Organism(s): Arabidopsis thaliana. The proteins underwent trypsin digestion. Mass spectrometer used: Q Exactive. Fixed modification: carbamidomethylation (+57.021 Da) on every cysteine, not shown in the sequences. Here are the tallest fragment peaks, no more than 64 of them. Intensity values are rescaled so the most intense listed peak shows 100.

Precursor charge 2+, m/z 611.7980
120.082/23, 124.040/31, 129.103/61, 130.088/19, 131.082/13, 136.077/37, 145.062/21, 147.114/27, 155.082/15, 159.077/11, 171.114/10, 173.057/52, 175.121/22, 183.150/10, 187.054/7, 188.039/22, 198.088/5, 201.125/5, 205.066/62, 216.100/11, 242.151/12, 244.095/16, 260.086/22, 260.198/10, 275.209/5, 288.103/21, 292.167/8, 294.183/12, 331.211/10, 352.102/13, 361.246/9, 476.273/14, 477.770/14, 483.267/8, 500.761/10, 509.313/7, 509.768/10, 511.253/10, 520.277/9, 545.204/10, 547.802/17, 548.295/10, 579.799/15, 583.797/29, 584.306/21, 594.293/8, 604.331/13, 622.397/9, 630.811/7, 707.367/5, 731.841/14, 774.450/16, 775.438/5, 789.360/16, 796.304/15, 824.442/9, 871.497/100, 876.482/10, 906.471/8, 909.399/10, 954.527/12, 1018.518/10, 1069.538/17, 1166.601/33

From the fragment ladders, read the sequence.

Precursor: m/z 611.7980; charge: 2+; neutral mass: 1221.581 Da.

The y ladder begins at 19.018 (water plus a proton) and is read from the C-terminus:
y1 147.114: +128.096 = K
y2 260.198: +113.084 = L/I
y3 361.246: +101.048 = T
y4 476.273: +115.027 = D
y5 604.331: +128.058 = Q
y7 774.450: +170.119 = a gap that fits A + V, or G + L/I (order open)
y8 871.497: +97.047 = P
y9 1018.518: +147.021 = M(+15.99)
Delta mass, final y ion to intact peptide (MH+): 204.07 = a gap that fits F + G, or G + M(+15.99) (order open)

Beginning at a proton (1.007), read the b ions from the N-terminus:
b2 205.066: +204.059 = a gap that fits G + M(+15.99) (order open)
b3 352.102: +147.036 = M(+15.99)

These singly charged ions give only part of the sequence: <gap 204.059>M[Oxidation]P<gap 170.119>QDTLK. Any L could be I.

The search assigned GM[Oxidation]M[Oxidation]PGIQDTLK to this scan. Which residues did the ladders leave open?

The gap of 204.059 is GM[Oxidation], calculated 204.057.
The gap of 170.119 is GI, calculated 170.106.
Whole peptide: calculated 1221.573 Da, measured 1221.581.

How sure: 0.99
Identified fragments: 147.114 y1, 260.198 y2, 361.246 y3, 476.273 y4, 604.331 y5, 774.450 y7, 871.497 y8, 1018.518 y9, 509.768 y9²⁺, 205.066 b2, 352.102 b3, 129.103 y1-H2O, 130.088 y1-NH3, 954.527 y9-CH4SO, 477.770 y9-CH4SO²⁺, 500.761 y9-H2O²⁺, 187.054 b2-H2O, 288.103 b3-CH4SO, 579.799 parent-CH4SO²⁺, 511.253 int PGIQD